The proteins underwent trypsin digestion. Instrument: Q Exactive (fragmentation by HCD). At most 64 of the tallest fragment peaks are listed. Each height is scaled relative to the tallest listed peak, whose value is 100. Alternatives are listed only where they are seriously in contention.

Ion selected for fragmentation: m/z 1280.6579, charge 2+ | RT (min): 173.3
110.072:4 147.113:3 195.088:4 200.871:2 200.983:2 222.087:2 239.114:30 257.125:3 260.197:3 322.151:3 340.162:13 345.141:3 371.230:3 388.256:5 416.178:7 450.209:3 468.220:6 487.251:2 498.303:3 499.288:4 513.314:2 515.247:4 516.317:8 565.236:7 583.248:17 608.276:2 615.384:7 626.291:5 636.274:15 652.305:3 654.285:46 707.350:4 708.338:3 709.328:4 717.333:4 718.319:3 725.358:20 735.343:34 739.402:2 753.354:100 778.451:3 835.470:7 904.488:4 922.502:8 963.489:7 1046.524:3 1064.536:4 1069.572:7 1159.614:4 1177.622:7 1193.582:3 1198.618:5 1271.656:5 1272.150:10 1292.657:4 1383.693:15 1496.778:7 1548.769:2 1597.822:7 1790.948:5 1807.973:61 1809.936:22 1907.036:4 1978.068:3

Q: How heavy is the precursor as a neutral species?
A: The calculation (m/z − 1.00728) × 2 returns 2559.301 Da.

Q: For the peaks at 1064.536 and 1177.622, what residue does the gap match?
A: The spacing comes out at 113.086. That corresponds to leucine or isoleucine (L/I), residue mass 113.084.

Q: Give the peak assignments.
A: Imm-H at 110.072 | y1 at 147.113 | b2 at 239.114 | int QQ at 257.125 | y2 at 260.197 | b3-H2O at 322.151 | b3 at 340.162 | int TQD at 345.141 | y3-NH3 at 371.230 | y3 at 388.256 | int TQDA at 416.178 | b4-H2O at 450.209 | b4 at 468.220 | y4-H2O at 498.303 | y4-NH3 at 499.288 | y4 at 516.317 | b5-H2O at 565.236 | b5 at 583.248 | y5 at 615.384 | a6 at 626.291 | b6-H2O at 636.274 | b6 at 654.285 | a7 at 725.358 | b7-H2O at 735.343 | b7 at 753.354 | y6 at 778.451 | y7 at 835.470 | y16^2 at 904.488 | y8 at 922.502 | b9 at 963.489 | b10-H2O at 1046.524 | b10 at 1064.536 | y9 at 1069.572 | b11-H2O at 1159.614 | b11 at 1177.622 | y10 at 1198.618 | p-H2O^2 at 1271.656 | p-NH3^2 at 1272.150 | y12 at 1383.693 | y13 at 1496.778 | y14 at 1597.822 | y16-NH3 at 1790.948 | y16 at 1807.973 | y17 at 1907.036 | y18 at 1978.068

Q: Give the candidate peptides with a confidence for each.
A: THTQDAVPLTLGQEFSGYVQQIK - very high, 99%

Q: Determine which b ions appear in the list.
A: b2, b3, b4, b5, b6, b7, b9, b10 and b11.